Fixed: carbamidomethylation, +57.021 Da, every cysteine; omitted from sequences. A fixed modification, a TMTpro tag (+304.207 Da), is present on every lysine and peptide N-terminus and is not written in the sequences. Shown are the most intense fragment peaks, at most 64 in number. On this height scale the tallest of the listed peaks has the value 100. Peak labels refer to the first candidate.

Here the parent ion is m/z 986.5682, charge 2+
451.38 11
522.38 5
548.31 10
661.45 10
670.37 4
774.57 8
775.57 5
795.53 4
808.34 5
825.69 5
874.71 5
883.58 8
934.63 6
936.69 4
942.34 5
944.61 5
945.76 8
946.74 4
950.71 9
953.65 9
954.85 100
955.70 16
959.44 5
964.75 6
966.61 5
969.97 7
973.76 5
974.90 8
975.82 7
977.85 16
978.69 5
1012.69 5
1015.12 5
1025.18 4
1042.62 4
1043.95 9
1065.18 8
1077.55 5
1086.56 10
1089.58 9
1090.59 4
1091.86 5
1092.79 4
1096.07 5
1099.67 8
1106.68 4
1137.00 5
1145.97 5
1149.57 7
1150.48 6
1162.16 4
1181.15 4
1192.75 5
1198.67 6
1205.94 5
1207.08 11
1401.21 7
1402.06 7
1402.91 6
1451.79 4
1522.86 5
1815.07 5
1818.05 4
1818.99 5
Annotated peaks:
451.38: y1 +K
522.38: y2 +A
883.58: y5 +TLM(ox)
1198.67: y8 +SID
661.45: b3 +NLE
774.57: b4 +I
1089.58: b7 +SID
977.85: p-H2O(2+)
775.57: b4 13C
1090.59: b7 13C
Peptide: NLEISIDTLM(ox)AK
Estimated probability: 0.90
Theoretical neutral mass: 1971.1208 Da; Precursor mass error: +0.6 ppm; Share of listed intensity explained: 17%; Cleavages seen: 5 of 11; Species: Homo sapiens; Precursor neutral mass: 1971.122 Da; Residues whose order the peaks leave open: N1-E3, S5-D7, T8-M10

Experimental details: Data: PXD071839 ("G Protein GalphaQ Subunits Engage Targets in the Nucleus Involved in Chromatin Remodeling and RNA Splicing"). This one is from Homo sapiens. Sample conditions: strain: HEK293A; material: cells; extract: streptavidin pulldown of biotinylated proteins; multiplexed conditions: Galphaq(Q209L)-TurboID, Galphaq(wild type)-TurboID, TurboID-CaaX control. The digestion used trypsin. Instrument: Orbitrap Fusion, CID. Fragment m/z values are accurate only to about 0.5.